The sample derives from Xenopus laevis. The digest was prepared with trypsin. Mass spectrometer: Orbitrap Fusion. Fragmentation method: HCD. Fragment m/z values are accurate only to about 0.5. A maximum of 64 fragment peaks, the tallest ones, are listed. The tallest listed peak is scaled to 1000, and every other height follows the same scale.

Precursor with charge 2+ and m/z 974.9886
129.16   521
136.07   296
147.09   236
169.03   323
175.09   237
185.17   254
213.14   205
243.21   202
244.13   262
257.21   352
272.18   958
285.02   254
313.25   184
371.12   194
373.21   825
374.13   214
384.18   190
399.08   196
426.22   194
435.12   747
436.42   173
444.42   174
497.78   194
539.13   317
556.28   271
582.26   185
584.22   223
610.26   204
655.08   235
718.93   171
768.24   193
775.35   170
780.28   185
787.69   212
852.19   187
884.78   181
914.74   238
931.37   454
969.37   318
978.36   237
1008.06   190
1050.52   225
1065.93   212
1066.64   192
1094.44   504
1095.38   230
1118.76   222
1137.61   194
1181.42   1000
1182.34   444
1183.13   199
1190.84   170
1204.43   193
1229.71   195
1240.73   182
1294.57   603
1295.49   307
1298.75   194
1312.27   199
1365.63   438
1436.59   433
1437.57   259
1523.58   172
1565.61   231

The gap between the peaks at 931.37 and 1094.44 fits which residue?
A residue mass of 163.06, that of tyrosine (Y), matches the observed gap of 163.07.

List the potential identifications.
AGGVVEAAISYTGDVADPTR (secure, 98%)

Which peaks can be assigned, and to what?
129.16 [b2], 136.07 [immonium Y], 175.09 [y1], 285.02 [b4], 373.21 [y3], 374.13 [y3 13C], 384.18 [b5], 556.28 [a7], 582.26 [y11-H2O++], 584.22 [b7], 718.93 [y14++], 768.24 [b9], 931.37 [y9], 1094.44 [y10], 1095.38 [y10 13C], 1181.42 [y11], 1182.34 [y11 13C], 1294.57 [y12], 1295.49 [y12 13C], 1365.63 [y13], 1436.59 [y14], 1437.57 [y14 13C], 1565.61 [y15]

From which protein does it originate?
Pyruvate carboxylase (LOC108715122, A0A1L8GCZ4), residues 696 to 715 (other genes whose proteins hold it: 1).